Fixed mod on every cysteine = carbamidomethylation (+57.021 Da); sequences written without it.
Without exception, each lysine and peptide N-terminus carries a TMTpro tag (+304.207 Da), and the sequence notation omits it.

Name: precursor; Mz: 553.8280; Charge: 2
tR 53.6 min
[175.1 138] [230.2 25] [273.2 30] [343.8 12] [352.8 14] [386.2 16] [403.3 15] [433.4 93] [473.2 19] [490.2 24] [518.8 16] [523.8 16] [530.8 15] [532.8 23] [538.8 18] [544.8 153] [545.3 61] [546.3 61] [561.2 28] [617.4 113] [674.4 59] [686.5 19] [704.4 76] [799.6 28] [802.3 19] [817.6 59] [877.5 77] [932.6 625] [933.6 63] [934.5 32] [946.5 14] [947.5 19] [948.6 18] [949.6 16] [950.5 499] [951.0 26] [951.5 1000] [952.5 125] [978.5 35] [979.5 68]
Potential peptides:
1) QLASLDR (high, 99%)
Modifications: only the fixed ones
Elemental formula: C41[13C]7H84N12[15N]2O15
Calculated mass: 1105.6416 Da
Matched intensity: 40%
Bond coverage: 6 of 6
From protein: Oxidoreductase (KY5_6677, A0A291QJS7)
Taxon: Streptomyces formicae
Explained peaks:
175.1: y_1
273.2: y_2-NH3
403.3: y_3
433.4: b_1
490.2: y_4
544.8: p-H2O 2+
561.2: y_5
617.4: b_3
674.4: y_6
686.5: b_4-H2O
704.4: b_4
799.6: b_5-H2O
817.6: b_5
932.6: b_6
933.6: b_6 iso1

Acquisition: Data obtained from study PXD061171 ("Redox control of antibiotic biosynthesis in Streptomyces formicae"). Organism(s): Streptomyces formicae. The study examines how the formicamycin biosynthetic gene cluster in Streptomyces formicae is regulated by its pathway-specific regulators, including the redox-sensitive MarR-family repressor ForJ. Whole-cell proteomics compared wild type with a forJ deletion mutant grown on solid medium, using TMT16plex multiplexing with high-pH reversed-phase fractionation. Recorded for this sample: material: whole-cell biomass; medium: SFM agar; time: 5 days growth. enzyme=trypsin. MS2 spectra: CID, acquired on Orbitrap Eclipse. MS2 resolution: low (0.5 m/z tolerance).